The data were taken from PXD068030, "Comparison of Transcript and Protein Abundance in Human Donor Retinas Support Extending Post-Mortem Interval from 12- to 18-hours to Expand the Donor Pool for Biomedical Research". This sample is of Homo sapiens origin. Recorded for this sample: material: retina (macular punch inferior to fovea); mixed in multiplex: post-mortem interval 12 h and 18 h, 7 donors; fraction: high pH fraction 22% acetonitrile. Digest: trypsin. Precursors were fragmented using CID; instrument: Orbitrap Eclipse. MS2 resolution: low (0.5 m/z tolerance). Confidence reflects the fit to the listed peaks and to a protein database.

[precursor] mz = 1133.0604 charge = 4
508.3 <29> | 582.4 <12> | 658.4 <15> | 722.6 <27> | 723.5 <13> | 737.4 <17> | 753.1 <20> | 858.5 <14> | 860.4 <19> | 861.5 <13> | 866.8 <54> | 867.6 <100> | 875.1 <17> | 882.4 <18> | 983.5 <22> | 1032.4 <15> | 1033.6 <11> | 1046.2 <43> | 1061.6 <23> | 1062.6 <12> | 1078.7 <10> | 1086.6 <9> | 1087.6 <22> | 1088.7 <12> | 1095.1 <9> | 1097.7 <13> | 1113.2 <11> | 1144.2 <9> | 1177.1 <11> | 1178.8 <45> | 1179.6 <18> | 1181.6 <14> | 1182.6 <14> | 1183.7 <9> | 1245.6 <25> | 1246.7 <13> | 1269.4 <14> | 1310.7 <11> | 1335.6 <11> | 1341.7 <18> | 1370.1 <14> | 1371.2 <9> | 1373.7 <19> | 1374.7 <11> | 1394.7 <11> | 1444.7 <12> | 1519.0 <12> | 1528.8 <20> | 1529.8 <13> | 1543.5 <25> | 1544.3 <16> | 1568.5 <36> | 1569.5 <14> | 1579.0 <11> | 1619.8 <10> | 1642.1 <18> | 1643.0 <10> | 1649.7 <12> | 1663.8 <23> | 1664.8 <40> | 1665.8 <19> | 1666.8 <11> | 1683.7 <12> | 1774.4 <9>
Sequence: (+304.21)-DLEAADAAALQAGN(+0.98)GEEEILPHC(+57.02)NLQVFTYTC(+57.02)DVGK(+304.21)
P(correct): 65%
Ions assigned:
| m/z | ion |
|---|---|
| 508.3 | y_2 |
| 866.8 | y_19^3 |
| 882.4 | y_5 |
| 983.5 | y_6 |
| 1061.6 | b_8 |
| 1062.6 | b_8 M+1 |
| 1078.7 | b_19-18^2 |
| 1087.6 | b_19^2 |
| 1144.2 | b_20^2 |
| 1178.8 | y_17^2 |
| 1245.6 | b_10 |
| 1246.7 | b_10 M+1 |
| 1373.7 | b_11 |
| 1374.7 | b_11 M+1 |
| 1394.7 | y_9 |
| 1444.7 | b_12 |
| 1519.0 | b_26^2 |
| 1543.5 | y_24^2 |
| 1568.5 | b_27^2 |
| 1579.0 | y_25^2 |
| 1642.1 | b_28^2 |